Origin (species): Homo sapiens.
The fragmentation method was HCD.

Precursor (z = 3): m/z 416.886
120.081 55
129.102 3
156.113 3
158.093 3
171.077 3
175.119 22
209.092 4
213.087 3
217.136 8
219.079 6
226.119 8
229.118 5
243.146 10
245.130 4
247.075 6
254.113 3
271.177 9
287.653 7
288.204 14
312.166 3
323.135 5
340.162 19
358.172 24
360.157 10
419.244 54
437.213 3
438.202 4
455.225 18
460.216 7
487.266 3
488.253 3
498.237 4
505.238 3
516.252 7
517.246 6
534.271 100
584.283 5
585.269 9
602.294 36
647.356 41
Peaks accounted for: [(175.12, "y1 +R"), (288.20, "y2 +I"), (419.24, "y3 +M"), (534.27, "y4 +D"), (647.36, "y5 +L"), (243.15, "b2 +NK"), (358.17, "b3 +D"), (455.23, "b4 +P"), (602.29, "b5 +F"), (158.09, "y1-17"), (271.18, "y2-17"), (517.25, "y4-17"), (226.12, "b2-17"), (340.16, "b3-18"), (171.08, "b3-17^2+"), (437.21, "b4-18"), (438.20, "b4-17"), (584.28, "b5-18"), (585.27, "b5-17"), (213.09, "int DP"), (217.14, "int PF-28"), (219.08, "int DM-28"), (229.12, "int LD"), (245.13, "int PF"), (247.08, "int DM"), (360.16, "int DPF"), (488.25, "int KDPF"), (120.08, "Imm-F")]
Candidates, best first:
1. NKDPFLDMIR	confident, 99%
Elemental formula: C55H89N15O16S; Monoisotopic mass: 1247.6332 Da; Share of listed intensity explained: 90%; Protein match: Protein WFDC9 (WFDC9, Q8NEX5); Species: Homo sapiens; Neutral mass: 1247.636 Da; Order not fixed by the main ion series: N1-K2